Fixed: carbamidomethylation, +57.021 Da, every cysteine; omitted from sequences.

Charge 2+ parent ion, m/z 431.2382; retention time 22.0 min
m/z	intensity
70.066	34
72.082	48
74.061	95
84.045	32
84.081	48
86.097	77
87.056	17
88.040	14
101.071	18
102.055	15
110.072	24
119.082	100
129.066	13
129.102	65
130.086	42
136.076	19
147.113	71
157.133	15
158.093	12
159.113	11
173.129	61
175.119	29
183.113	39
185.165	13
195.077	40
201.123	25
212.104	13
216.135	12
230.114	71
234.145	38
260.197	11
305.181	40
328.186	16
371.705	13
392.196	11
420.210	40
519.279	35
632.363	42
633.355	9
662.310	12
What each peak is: 72.082 is imm V, 74.061 is a1, 84.045 is imm Q-NH3, 84.081 is imm K-NH3, 86.097 is imm L/I, 88.040 is imm D, 101.071 is imm Q, 129.102 is y1-H2O, 130.086 is y1-NH3, 147.113 is y1, 212.104 is b2-H2O, 216.135 is y2-H2O, 230.114 is b2, 234.145 is y2, 305.181 is y3, 328.186 is int IVD, 371.705 is y7-H2O++, 420.210 is y4, 519.279 is y5, 632.363 is y6
Match: TQIVDASK
P(correct): 0.99
Chemical formula: C36H64N10O14; Monoisotopic mass: 860.4603 Da; Error: +1.7 ppm; Share of listed intensity explained: 62%; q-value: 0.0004; Residues whose order the peaks leave open: T1-Q2

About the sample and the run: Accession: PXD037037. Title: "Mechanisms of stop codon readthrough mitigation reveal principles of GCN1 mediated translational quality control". Species listed for the study: Caenorhabditis elegans and Homo sapiens. For digestion, trypsin was used. Spectra from Q Exactive HF, fragmentation method HCD.